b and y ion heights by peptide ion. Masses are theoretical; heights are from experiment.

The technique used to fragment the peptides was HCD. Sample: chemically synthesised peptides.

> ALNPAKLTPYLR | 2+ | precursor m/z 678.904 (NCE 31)
[175.119, 0.13] (y1)
[185.128, 0.30] (b2)
[299.171, 0.26] (b3)
[396.224, 0.06] (b4)
[445.777, 0.15] (y7++)
[467.261, 0.05] (b5)
[481.295, 0.08] (y8++)
[529.821, 1.00] (y9++)
[548.319, 0.35] (y4)
[586.843, 0.52] (y10++)
[643.385, 0.07] (y11++)
[649.367, 0.60] (y5)
[708.440, 0.07] (b7)
[762.451, 0.77] (y6)
[809.488, 0.05] (b8)
[890.546, 0.39] (y7)
[961.583, 0.22] (y8)
[1058.636, 0.86] (y9)
[1172.679, 0.13] (y10)

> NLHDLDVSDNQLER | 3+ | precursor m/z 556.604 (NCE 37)
[175.119, 0.59] (y1)
[228.134, 0.03] (b2)
[297.156, 0.01] (b5++)
[304.162, 0.51] (y2)
[354.669, 0.08] (b6++)
[365.193, 0.31] (b3)
[417.246, 0.69] (y3)
[447.719, 0.02] (b8++)
[480.220, 0.41] (b4)
[545.304, 0.31] (y4)
[562.254, 0.02] (b10++)
[593.304, 0.19] (b5)
[626.284, 0.02] (b11++)
[659.347, 0.57] (y5)
[708.331, 1.00] (b6)
[774.374, 0.37] (y6)
[807.400, 0.18] (b7)
[861.406, 0.41] (y7)
[894.432, 0.02] (b8)
[960.474, 0.02] (y8)
[1009.458, 0.03] (b9)

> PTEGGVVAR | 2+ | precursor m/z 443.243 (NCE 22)
[175.119, 0.04] (y1)
[199.108, 0.50] (b2)
[246.156, 0.04] (y2)
[328.150, 0.13] (b3)
[345.224, 0.08] (y3)
[385.172, 0.04] (b4)
[394.717, 0.08] (y8++)
[442.193, 0.01] (b5)
[444.293, 0.03] (y4)
[501.314, 0.12] (y5)
[541.262, 0.04] (b6)
[558.336, 0.47] (y6)
[640.330, 0.02] (b7)
[687.378, 1.00] (y7)
[711.367, 0.01] (b8)
[788.426, 0.57] (y8)

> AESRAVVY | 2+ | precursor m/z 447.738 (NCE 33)
[182.081, 0.78] (y1)
[201.087, 0.08] (b2)
[258.132, 0.01] (b5++)
[281.150, 0.12] (y2)
[307.666, 0.02] (b6++)
[444.220, 0.13] (b4)
[515.257, 0.27] (b5)
[607.356, 0.01] (y5)
[614.326, 1.00] (b6)
[694.388, 0.29] (y6)
[713.394, 0.50] (b7)
[823.431, 0.04] (y7)

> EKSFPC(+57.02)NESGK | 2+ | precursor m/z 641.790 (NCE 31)
[147.113, 0.03] (y1)
[204.134, 0.04] (y2)
[258.145, 0.09] (b2)
[291.166, 0.06] (y3)
[345.177, 0.09] (b3)
[396.171, 0.05] (y7++)
[420.209, 0.03] (y4)
[469.705, 0.01] (y8++)
[492.245, 0.06] (b4)
[534.252, 0.05] (y5)
[577.269, 0.10] (y10++)
[694.282, 0.07] (y6)
[791.335, 1.00] (y7)
[938.404, 0.20] (y8)
[1025.436, 0.45] (y9)

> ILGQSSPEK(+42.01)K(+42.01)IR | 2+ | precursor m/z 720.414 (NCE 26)
[175.119, 0.13] (y1)
[227.175, 0.33] (b2)
[284.197, 0.06] (b3)
[288.203, 0.06] (y2)
[412.255, 0.13] (b4)
[427.758, 0.15] (y6++)
[458.309, 0.10] (y3)
[471.274, 0.07] (y7++)
[499.287, 0.07] (b5)
[514.790, 0.05] (y8++)
[578.820, 0.07] (y9++)
[586.320, 0.05] (b6)
[607.330, 0.28] (y10++)
[628.414, 0.08] (y4)
[663.872, 0.18] (y11++)
[757.457, 0.03] (y5)
[854.509, 1.00] (y6)
[941.541, 0.51] (y7)
[982.520, 0.02] (b9)
[1028.573, 0.79] (y8)
[1152.626, 0.03] (b10)
[1156.632, 0.06] (y9)
[1213.654, 0.58] (y10)
[1265.710, 0.03] (b11)
[1326.738, 0.02] (y11)

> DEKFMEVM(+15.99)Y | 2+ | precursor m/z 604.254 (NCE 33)
[182.081, 0.70] (y1)
[245.077, 0.20] (b2)
[329.117, 0.89] (y2)
[373.172, 0.16] (b3)
[390.665, 0.10] (b6++)
[428.185, 0.09] (y3)
[520.240, 0.32] (b4)
[651.281, 0.29] (b5)
[780.323, 1.00] (b6)
[879.392, 0.72] (b7)
[963.431, 0.15] (y7)
[1026.427, 0.08] (b8)